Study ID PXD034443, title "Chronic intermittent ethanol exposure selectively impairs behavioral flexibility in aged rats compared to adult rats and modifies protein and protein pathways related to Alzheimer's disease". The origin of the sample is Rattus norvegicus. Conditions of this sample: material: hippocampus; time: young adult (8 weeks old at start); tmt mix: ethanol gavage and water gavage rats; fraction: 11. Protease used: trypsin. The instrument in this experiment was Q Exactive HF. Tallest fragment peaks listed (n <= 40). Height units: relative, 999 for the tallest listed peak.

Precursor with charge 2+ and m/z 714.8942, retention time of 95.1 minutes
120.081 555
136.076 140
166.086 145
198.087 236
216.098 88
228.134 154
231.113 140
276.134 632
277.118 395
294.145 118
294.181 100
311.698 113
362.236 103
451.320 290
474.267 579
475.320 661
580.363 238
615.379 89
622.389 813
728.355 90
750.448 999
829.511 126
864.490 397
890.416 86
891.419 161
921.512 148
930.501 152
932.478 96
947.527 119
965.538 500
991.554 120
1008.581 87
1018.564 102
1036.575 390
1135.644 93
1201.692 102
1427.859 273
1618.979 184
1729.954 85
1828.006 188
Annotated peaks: 750.448 -> b(4)+; 622.389 -> b(3)+; 475.320 -> b(2)+; 276.134 -> y(2)-H2O+; 120.081 -> immonium F; 965.538 -> b(6)+; 864.490 -> b(5)+; 277.118 -> y(2)-NH3+; 1036.575 -> b(7)+; 198.087 -> internal-NT-H2O; 228.134 -> internal-VQ; 166.086 -> y(1)+; 947.527 -> b(6)-H2O+; 294.145 -> y(2)+; 362.236 -> b(1)+; 1018.564 -> b(7)-H2O+; 1135.644 -> b(8)+; 216.098 -> internal-NT; 1008.581 -> a(7)+
Call: (+304.21)-GLFQNTAVQF
Reliability: 99%
Lower-ranked matches: none close
Calculated monoisotopic mass: 1427.7734 Da
Mass error: +0.3 ppm
Share of listed intensity explained: 65%
Bond coverage: 9 of 9
Specificity: one end was not made by the enzyme